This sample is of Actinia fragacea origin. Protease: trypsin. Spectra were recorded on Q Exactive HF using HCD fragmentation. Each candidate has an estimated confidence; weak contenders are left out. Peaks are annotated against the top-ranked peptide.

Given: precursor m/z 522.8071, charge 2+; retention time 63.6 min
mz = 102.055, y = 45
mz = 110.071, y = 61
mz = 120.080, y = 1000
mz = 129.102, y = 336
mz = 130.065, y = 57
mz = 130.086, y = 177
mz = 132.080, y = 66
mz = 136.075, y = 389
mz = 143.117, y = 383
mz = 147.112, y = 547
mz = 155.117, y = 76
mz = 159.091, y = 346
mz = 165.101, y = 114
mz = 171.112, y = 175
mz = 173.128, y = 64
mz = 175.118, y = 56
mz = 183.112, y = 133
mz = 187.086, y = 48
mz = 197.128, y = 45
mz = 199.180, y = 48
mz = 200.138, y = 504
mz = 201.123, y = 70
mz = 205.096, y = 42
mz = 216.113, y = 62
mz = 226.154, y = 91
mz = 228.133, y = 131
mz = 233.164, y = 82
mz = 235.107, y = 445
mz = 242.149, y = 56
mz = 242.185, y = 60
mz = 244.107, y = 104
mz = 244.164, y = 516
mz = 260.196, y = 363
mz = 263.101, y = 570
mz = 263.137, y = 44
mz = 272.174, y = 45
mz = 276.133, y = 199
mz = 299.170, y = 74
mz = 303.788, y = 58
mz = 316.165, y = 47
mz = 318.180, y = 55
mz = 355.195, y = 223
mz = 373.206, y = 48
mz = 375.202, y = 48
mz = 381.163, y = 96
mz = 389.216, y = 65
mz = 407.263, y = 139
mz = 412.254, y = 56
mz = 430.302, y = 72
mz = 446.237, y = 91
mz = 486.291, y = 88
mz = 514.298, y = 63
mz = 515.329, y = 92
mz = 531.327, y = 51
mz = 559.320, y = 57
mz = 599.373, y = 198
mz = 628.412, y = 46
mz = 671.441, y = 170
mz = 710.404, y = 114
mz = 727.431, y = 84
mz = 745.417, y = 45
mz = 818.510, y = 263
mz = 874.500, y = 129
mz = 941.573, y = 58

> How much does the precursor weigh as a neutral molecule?
In daltons, 1043.600, from (m/z − 1.00728) × 2.

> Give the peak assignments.
m/z 102.06: imm E
m/z 120.08: imm F
m/z 129.10: y1-H2O
m/z 130.09: y1-NH3
m/z 143.12: a2
m/z 147.11: y1
m/z 171.11: b2
m/z 226.15: y2-H2O
m/z 244.16: y2
m/z 318.18: b3
m/z 355.20: y3-H2O
m/z 373.21: y3
m/z 389.22: internal LFQ
m/z 446.24: b4
m/z 486.29: y4
m/z 514.30: p-NH3^2+
m/z 531.33: a5
m/z 559.32: b5
m/z 599.37: y5
m/z 710.40: y6-NH3
m/z 727.43: y6
m/z 874.50: y7

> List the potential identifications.
* GLFQLLEPK | 99%

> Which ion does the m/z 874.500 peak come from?
The peak at m/z 874.500 belongs to y7, i.e. the last 7 residues (FQLLEPK), charge 1+.

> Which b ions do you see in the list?
b2, b3, b4 and b5.

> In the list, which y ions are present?
y1, y2, y3, y4, y5, y6 and y7.